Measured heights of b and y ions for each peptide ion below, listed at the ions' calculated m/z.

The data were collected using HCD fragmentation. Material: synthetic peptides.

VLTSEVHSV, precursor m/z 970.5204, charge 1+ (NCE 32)
213.1598  9.0 <b2> | 314.2074  7.0 <b3> | 342.1772  100.0 <y3> | 441.2456  20.0 <y4> | 530.2820  32.0 <b5> | 570.2882  4.0 <y5> | 629.3505  18.0 <b6> | 657.3203  10.0 <y6> | 758.3679  13.0 <y7> | 766.4094  36.0 <b7> |
853.4414  25.0 <b8> | 871.4520  8.0 <y8>

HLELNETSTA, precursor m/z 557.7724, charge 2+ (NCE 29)
191.1026  100.0 <y2> | 251.1503  28.0 <b2> | 278.1347  14.0 <y3> | 304.1635  5.0 <b5^2+> | 368.6848  38.0 <b6^2+> | 380.1928  10.0 <b3> | 419.2087  21.0 <b7^2+> | 493.2769  20.0 <b4> | 607.3198  45.0 <b5> | 736.3624  96.0 <b6> |
837.4101  60.0 <b7> | 924.4421  38.0 <b8>

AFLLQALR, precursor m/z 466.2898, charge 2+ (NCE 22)
175.1190  6.0 <y1> | 219.1128  82.0 <b2> | 244.1530  1.0 <y4^2+> | 288.2030  6.0 <y2> | 300.6950  4.0 <y5^2+> | 332.1969  51.0 <b3> | 357.2371  34.0 <y6^2+> | 359.2401  21.0 <y3> | 430.7713  12.0 <y7^2+> | 445.2809  9.0 <b4> |
487.2987  70.0 <y4> | 573.3395  2.0 <b5> | 600.3828  92.0 <y5> | 644.3766  2.0 <b6> | 713.4669  100.0 <y6> | 860.5353  2.0 <y7>

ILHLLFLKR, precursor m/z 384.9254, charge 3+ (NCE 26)
175.1190  14.0 <y1> | 208.6526  2.0 <y3^2+> | 227.1754  7.0 <b2> | 282.1868  5.0 <y4^2+> | 303.2139  10.0 <y2> | 338.7289  3.0 <y5^2+> | 364.2343  19.0 <b3> | 395.2709  9.0 <y6^2+> | 416.2980  14.0 <y3> | 463.8004  100.0 <y7^2+> |
477.3184  7.0 <b4> | 520.3424  36.0 <y8^2+> | 563.3664  24.0 <y4> | 590.4025  4.0 <b5> | 676.4504  46.0 <y5> | 737.4709  3.0 <b6> | 789.5345  38.0 <y6>

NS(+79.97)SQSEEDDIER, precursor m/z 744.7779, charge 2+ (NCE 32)
175.1190  13.0 <y1> | 282.0486  7.0 <b2> | 304.1616  8.0 <y2> | 417.2456  14.0 <y3> | 497.1392  1.0 <b4> | 532.2725  15.0 <y4> | 560.7413  1.0 <y9^2+> | 647.2995  21.0 <y5> | 776.3421  33.0 <y6> | 905.3847  31.0 <y7> |
992.4167  100.0 <y8> | 1120.4753  21.0 <y9> | 1207.5073  12.0 <y10>

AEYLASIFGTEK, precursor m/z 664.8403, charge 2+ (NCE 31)
147.1128  10.0 <y1> | 201.0870  53.0 <b2> | 276.1554  5.0 <y2> | 364.1503  58.0 <b3> | 377.2031  5.0 <y3> | 434.2245  19.0 <y4> | 477.2344  10.0 <b4> | 548.2715  4.0 <b5> | 581.2930  30.0 <y5> | 635.3035  4.0 <b6> |
694.3770  17.0 <y6> | 781.4091  54.0 <y7> | 852.4462  100.0 <y8> | 965.5302  46.0 <y9> | 1128.5935  33.0 <y10>

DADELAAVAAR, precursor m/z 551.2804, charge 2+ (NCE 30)
175.1190  4.0 <y1> | 187.0713  20.0 <b2> | 246.1561  6.0 <y2> | 302.0983  29.0 <b3> | 317.1932  16.0 <y3> | 416.2616  18.0 <y4> | 431.1409  21.0 <b4> | 487.2987  49.0 <y5> | 544.2249  8.0 <b5> | 558.3358  100.0 <y6> |
615.2620  4.0 <b6> | 671.4199  44.0 <y7> | 686.2991  3.0 <b7> | 800.4625  15.0 <y8> | 915.4894  18.0 <y9>

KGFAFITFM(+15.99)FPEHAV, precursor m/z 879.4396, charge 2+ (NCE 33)
118.0863  2.0 <y1> | 186.1237  13.0 <b2> | 189.1234  4.0 <y2> | 326.1823  89.0 <y3> | 333.1921  28.0 <b3> | 404.2292  50.0 <b4> | 455.2249  7.0 <y4> | 530.2703  6.0 <b9^2+> | 551.2977  53.0 <b5> | 552.2776  100.0 <y5> |
603.8044  1.0 <b10^2+> | 652.3308  3.0 <b11^2+> | 664.3817  51.0 <b6> | 699.3461  29.0 <y6> | 765.4294  16.0 <b7> | 785.3816  42.0 <b13^2+> | 820.9001  16.0 <b14^2+> | 846.3815  11.0 <y7> | 912.4978  15.0 <b8> | 993.4499  12.0 <y8> |
1059.5332  11.0 <b9> | 1094.4976  26.0 <y9> | 1206.6016  16.0 <b10> | 1207.5817  26.0 <y10> | 1354.6500  5.0 <y11> | 1425.6871  2.0 <y12> | 1432.6970  6.0 <b12>

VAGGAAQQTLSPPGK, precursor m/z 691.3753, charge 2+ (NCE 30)
147.1128  2.0 <y1> | 171.1128  10.0 <b2> | 204.1343  3.0 <y2> | 228.1343  2.0 <b3> | 285.1557  5.0 <b4> | 301.1870  14.0 <y3> | 356.1928  6.0 <b5> | 398.2398  100.0 <y4> | 427.2299  4.0 <b6> | 478.2640  1.0 <y9^2+> |
485.2718  23.0 <y5> | 555.2885  3.0 <b7> | 598.3559  5.0 <y6> | 606.3226  3.0 <y13^2+> | 641.8411  2.0 <y14^2+> | 683.3471  3.0 <b8> | 699.4036  12.0 <y7> | 784.3948  1.0 <b9> | 827.4622  14.0 <y8> | 897.4789  2.0 <b10> |
955.5208  13.0 <y9> | 984.5109  4.0 <b11> | 1026.5579  18.0 <y10> | 1097.5950  5.0 <y11> | 1154.6165  3.0 <y12> | 1211.6378  12.0 <y13> | 1282.6750  2.0 <y14>

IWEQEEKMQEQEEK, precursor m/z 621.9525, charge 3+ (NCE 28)
147.1128  4.0 <y1> | 276.1554  5.0 <y2> | 300.1707  22.0 <b2> | 405.1980  2.0 <y3> | 429.2133  3.0 <b3> | 525.2502  2.0 <y8^2+> | 533.2566  3.0 <y4> | 589.7715  4.0 <y9^2+> | 654.2928  6.0 <y10^2+> | 662.2991  5.0 <y5> |
718.3221  19.0 <y11^2+> | 782.8434  100.0 <y12^2+> | 790.3577  5.0 <y6> | 875.8831  65.0 <y13^2+> | 921.3982  8.0 <y7> | 1049.4932  3.0 <y8> | 1178.5358  3.0 <y9> | 1307.5784  2.0 <y10>

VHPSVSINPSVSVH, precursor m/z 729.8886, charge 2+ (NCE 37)
156.0768  42.0 <y1> | 237.1346  100.0 <b2> | 255.1452  8.0 <y2> | 334.1874  2.0 <b3> | 342.1772  13.0 <y3> | 421.2194  2.0 <b4> | 441.2456  3.0 <y4> | 563.2986  3.0 <y11^2+> | 607.3198  5.0 <b6> | 611.8250  1.0 <y12^2+> |
625.3304  28.0 <y6> | 720.4039  2.0 <b7> | 739.3734  9.0 <y7> | 834.4468  4.0 <b8> | 852.4574  2.0 <y8> | 939.4894  5.0 <y9> | 1038.5579  2.0 <y10> | 1125.5898  3.0 <y11> | 1204.6321  4.0 <b12> | 1222.6426  16.0 <y12>

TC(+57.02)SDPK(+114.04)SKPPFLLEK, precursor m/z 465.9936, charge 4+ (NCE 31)
147.1128  25.0 <y1> | 251.6654  4.0 <y4^2+> | 262.0856  67.0 <b2> | 276.1554  16.0 <y2> | 349.1176  8.0 <b3> | 372.5099  2.0 <b9^3+> | 373.7260  4.0 <y6^2+> | 389.2395  25.0 <y3> | 422.2524  40.0 <y7^2+> | 464.1446  61.0 <b4> |
466.6099  100.0 <y11^3+> | 502.3235  29.0 <y4> | 529.8159  4.0 <y9^2+> | 558.2611  2.0 <b9^2+> | 561.1973  2.0 <b5> | 587.3065  2.0 <y14^3+> | 649.3920  7.0 <y5> | 650.8848  7.0 <y10^2+> | 699.4112  20.0 <y11^2+> | 746.4447  33.0 <y6> |
843.4974  30.0 <y7> | 1058.6245  2.0 <y9>

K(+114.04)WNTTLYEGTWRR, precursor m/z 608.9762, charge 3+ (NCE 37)
175.1190  20.0 <y1> | 331.2201  2.0 <y2> | 338.1879  13.0 <y5^2+> | 402.7092  3.0 <y6^2+> | 429.2245  2.0 <b2> | 484.2408  7.0 <y7^2+> | 540.7829  7.0 <y8^2+> | 591.3067  16.0 <y9^2+> | 641.8306  26.0 <y10^2+> | 675.3685  9.0 <y5> |
698.8521  100.0 <y11^2+> | 791.8917  73.0 <y12^2+> | 804.4111  3.0 <y6> | 967.4744  5.0 <y7> | 1080.5585  4.0 <y8>

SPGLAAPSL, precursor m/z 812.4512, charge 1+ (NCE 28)
185.0921  6.0 <b2> | 219.1339  3.0 <y2> | 242.1135  7.0 <b3> | 316.1867  57.0 <y3> | 355.1976  11.0 <b4> | 387.2238  26.0 <y4> | 426.2347  34.0 <b5> | 458.2609  4.0 <y5> | 497.2718  100.0 <b6> | 571.3450  1.0 <y6> |
594.3246  5.0 <b7> | 628.3665  2.0 <y7> | 681.3566  11.0 <b8> | 725.4192  4.0 <y8>